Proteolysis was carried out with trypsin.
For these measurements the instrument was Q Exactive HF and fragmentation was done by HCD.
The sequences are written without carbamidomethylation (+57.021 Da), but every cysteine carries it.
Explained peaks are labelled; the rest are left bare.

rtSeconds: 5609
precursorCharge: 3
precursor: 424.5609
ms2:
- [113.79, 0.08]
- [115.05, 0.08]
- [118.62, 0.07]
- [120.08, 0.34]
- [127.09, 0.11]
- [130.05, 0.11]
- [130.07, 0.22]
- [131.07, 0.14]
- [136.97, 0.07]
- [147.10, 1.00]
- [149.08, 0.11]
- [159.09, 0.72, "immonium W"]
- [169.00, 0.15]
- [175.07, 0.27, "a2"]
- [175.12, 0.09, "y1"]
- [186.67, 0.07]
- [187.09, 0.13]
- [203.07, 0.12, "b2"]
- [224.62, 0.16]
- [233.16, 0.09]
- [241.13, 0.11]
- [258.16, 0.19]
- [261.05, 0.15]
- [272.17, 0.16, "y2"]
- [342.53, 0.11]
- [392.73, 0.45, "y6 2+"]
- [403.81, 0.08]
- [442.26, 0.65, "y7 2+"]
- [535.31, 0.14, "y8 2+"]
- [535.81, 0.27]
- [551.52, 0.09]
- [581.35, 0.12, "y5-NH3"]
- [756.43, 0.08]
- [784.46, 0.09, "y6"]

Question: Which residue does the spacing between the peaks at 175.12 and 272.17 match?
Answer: Subtraction gives 97.05, which matches the residue mass of proline (P) (97.05).

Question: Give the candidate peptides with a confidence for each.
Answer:
1) DSWVWAVRPR [99%]

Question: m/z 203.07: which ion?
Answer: m/z 203.07 is assigned as b2, that is, the first 2 residues (DS), charge 1+.

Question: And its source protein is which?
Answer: Intraflagellar transport protein 122 homolog (IFT122, H9CTG6), residues 262 to 271.

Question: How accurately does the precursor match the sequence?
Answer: The m/z calculates to 424.5596, so the error is +3.0 ppm.